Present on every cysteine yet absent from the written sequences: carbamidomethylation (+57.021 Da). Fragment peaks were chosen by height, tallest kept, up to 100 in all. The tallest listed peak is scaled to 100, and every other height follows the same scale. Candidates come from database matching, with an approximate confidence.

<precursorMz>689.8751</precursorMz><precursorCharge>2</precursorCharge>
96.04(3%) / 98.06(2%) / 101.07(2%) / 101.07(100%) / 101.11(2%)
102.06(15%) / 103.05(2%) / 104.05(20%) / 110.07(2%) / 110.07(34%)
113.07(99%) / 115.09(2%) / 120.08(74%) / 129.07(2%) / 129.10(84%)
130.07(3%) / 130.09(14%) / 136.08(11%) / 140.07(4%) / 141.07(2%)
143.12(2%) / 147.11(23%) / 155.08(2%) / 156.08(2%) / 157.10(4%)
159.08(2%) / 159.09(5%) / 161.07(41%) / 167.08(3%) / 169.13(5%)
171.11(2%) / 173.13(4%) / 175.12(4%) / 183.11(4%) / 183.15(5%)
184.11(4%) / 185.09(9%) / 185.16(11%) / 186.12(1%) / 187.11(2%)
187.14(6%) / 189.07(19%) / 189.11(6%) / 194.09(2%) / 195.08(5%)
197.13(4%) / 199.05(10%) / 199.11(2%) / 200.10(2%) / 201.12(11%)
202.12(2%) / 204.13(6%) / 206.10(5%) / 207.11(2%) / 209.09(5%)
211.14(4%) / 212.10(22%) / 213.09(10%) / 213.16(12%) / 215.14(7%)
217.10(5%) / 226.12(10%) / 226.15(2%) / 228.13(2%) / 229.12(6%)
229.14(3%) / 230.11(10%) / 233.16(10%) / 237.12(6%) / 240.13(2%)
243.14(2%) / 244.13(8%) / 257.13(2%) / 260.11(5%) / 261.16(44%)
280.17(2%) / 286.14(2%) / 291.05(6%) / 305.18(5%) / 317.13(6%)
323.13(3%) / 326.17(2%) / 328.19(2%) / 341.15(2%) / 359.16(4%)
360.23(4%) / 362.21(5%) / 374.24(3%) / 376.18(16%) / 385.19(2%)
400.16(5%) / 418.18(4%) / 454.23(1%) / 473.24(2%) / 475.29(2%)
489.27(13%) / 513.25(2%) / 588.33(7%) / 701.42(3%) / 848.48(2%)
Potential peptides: {"GMQTLFLVLDNK": "near certain, 99%"}
Elemental formula: C62H103N15O18S
Calculated mass: 1377.7326 Da
Cleavages seen: 10 of 11
Residues whose order the peaks leave open: G1-M2
Explained peaks: 101.07 immonium Q | 101.11 immonium K | 104.05 immonium M | 120.08 immonium F | 129.10 y1-H2O | 130.09 y1-NH3 | 147.11 y1 | 161.07 a2 | 189.07 b2 | 243.14 y2-H2O | 244.13 y2-NH3 | 261.16 y2 | 317.13 b3 | 328.19 internal-VLD | 359.16 y3-NH3 | 360.23 internal-FLV | 362.21 internal-TLF | 374.24 internal-LFL | 376.18 y3 | 400.16 b4-H2O | 418.18 b4 | 475.29 internal-TLFL | 489.27 y4 | 513.25 b5-H2O | 588.33 y5 | 701.42 y6 | 848.48 y7

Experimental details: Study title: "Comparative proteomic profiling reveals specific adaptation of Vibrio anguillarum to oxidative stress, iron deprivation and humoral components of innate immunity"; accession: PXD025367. The sample: organism: Vibrio anguillarum. Protease used: trypsin. Spectra were acquired by HCD fragmentation; the instrument was Q Exactive.